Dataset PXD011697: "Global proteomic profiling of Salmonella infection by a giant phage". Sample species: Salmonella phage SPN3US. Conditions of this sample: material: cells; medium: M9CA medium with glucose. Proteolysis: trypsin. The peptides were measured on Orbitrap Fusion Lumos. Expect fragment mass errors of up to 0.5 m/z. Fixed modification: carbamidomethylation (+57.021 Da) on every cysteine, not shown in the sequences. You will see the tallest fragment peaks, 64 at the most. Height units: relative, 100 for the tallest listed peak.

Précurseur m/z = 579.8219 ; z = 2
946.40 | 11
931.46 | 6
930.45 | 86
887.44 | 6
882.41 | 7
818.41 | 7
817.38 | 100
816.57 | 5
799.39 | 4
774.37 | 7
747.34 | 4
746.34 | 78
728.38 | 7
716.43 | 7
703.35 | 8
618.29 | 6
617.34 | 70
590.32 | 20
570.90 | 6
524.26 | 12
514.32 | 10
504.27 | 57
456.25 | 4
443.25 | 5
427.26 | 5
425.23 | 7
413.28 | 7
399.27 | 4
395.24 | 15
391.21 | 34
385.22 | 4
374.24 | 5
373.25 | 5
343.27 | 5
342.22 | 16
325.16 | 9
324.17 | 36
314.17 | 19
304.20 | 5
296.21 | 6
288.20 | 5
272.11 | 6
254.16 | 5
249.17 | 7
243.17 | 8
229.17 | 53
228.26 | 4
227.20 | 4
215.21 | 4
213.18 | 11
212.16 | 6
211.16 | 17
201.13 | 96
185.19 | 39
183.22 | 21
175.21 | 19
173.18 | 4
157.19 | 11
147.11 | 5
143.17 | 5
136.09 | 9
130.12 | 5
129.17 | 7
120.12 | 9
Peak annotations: 175.21 = y(1) +R, 304.20 = y(2) +E, 391.21 = y(3) +S, 504.27 = y(4) +L, 617.34 = y(5) +I, 746.34 = y(6) +E, 817.38 = y(7) +A, 930.45 = y(8) +L, 229.17 = b(2) +EV, 342.22 = b(3) +L, 413.28 = b(4) +A, 157.19 = y(1)-H2O, 373.25 = y(3)-H2O, 728.38 = y(6)-H2O, 799.39 = y(7)-H2O, 211.16 = b(2)-H2O, 324.17 = b(3)-H2O, 395.24 = b(4)-H2O, 524.26 = b(5)-H2O, 201.13 = a(2), 314.17 = a(3), 385.22 = a(4), 514.32 = a(5), 570.90 = precursor-H2O^2, 618.29 = y(5) 13C, 747.34 = y(6) 13C, 818.41 = y(7) 13C, 931.46 = y(8) 13C
Possible identities: {"EVLAEILSER": "very high"}
PTMs: none; Formula: C50H87N13O18; Explained intensity: 73%; Backbone bonds with an ion: 8 of 9; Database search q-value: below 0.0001; Protein: Uncharacterized protein (SPN3US_0247, G5DEZ0); Observed mass: 1157.629 Da; Residues the ladder does not order: E1-V2